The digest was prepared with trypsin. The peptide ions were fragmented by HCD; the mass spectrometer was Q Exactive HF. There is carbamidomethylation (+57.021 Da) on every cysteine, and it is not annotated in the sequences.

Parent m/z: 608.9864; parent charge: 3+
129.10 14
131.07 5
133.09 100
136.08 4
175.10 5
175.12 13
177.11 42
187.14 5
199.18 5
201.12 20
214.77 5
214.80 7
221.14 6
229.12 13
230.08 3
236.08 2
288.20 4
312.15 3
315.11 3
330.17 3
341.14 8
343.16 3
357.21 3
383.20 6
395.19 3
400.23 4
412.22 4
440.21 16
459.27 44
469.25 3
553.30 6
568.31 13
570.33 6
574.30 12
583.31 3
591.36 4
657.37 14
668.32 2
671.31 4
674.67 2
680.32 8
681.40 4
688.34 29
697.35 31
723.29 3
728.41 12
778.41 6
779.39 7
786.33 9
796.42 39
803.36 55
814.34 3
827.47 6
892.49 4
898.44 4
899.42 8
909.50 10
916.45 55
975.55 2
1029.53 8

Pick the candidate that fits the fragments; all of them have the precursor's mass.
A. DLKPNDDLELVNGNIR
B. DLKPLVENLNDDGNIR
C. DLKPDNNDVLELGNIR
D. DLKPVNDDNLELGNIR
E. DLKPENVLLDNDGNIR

Choose E, DLKPENVLLDNDGNIR. Match counts for b and y ions: 6 for A, 9 for B, 5 for C, 5 for D and 14 for E.

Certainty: 99%
Fragment matches:
* 175.12 = y1
* 201.12 = a2
* 229.12 = b2
* 288.20 = y2
* 341.14 = internal-PEN
* 357.21 = b3
* 440.21 = internal-PENV
* 459.27 = y4
* 553.30 = internal-PENVL
* 574.30 = y5
* 583.31 = b5
* 671.31 = y6-17
* 680.32 = b6-17
* 688.34 = y6
* 697.35 = b6
* 778.41 = b7-18
* 779.39 = b7-17
* 786.33 = y7-17
* 796.42 = b7
* 803.36 = y7
* 898.44 = y8-18
* 899.42 = y8-17
* 909.50 = b8
* 916.45 = y8
* 1029.53 = y9